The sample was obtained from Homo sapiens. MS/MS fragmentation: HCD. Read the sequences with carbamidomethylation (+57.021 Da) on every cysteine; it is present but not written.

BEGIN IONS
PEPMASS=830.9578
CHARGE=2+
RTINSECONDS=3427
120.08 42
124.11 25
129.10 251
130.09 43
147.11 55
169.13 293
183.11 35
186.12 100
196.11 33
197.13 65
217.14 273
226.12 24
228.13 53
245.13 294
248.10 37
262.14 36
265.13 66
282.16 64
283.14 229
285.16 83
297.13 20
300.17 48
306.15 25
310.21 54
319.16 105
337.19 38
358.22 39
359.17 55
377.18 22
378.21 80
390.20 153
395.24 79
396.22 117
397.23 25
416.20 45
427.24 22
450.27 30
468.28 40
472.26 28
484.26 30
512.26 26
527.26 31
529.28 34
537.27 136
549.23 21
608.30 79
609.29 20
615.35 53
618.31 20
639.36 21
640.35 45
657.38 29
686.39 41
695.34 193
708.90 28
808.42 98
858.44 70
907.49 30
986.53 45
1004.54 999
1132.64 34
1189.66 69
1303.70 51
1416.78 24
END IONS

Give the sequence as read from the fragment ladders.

The precursor is at m/z 830.9578, its charge is 2+, and its neutral mass is 1659.901 Da.

y ions, from the C-terminus, starting at water plus a proton (19.018):
y1 147.11: +128.09 = K
y2 262.14: +115.03 = D
y3 319.16: +57.02 = G
y4 390.20: +71.04 = A
y5 537.27: +147.07 = F
y6 608.30: +71.03 = A
y7 695.34: +87.04 = S
y8 808.42: +113.08 = L/I
y9 907.49: +99.07 = V
y10 1004.54: +97.05 = P
y11 1132.64: +128.10 = K
y12 1189.66: +57.02 = G
y13 1303.70: +114.04 = N
y14 1416.78: +113.08 = L/I
Last y -> MH+ (whole peptide): 244.13 = a gap consistent with F + P, or L/I + M

b series, read from the N-terminus, starting from a proton (1.007):
b2 245.13: +244.12 = a gap consistent with F + P, or L/I + M
b3 358.22: +113.09 = L/I
b4 472.26: +114.04 = N
b5 529.28: +57.02 = G
b6 657.38: +128.10 = K

Putting the steps together: <gap 244.12>LNGKPVLSAFAGDK. This is not a full sequence. Mass does not tell L from I, so L stands for either.

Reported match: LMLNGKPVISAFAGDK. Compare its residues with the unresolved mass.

The gap of 244.12 is LM, calculated 244.125.
Peptide mass: 1659.902 Da (calculated).

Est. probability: 0.99
Fragment assignments: 147.11 y1 +K | 262.14 y2 +D | 319.16 y3 +G | 390.20 y4 +A | 537.27 y5 +F | 608.30 y6 +A | 695.34 y7 +S | 808.42 y8 +I | 907.49 y9 +V | 1004.54 y10 +P | 1132.64 y11 +K | 1189.66 y12 +G | 1303.70 y13 +N | 1416.78 y14 +L | 708.90 y14++ | 245.13 b2 +LM | 358.22 b3 +L | 472.26 b4 +N | 529.28 b5 +G | 657.38 b6 +K | 129.10 y1-H2O | 130.09 y1-NH3 | 986.53 y10-H2O | 512.26 b5-NH3 | 639.36 b6-H2O | 640.35 b6-NH3 | 217.14 a2 | 169.13 internal PV-CO | 186.12 internal GK | 197.13 internal PV | 228.13 internal LN | 285.16 internal LNG | 300.17 internal NGK | 306.15 internal SAF | 310.21 internal PVI | 359.17 internal MLN | 377.18 internal SAFA | 416.20 internal MLNG | 468.28 internal PVISA | 615.35 internal PVISAF | 120.08 immonium F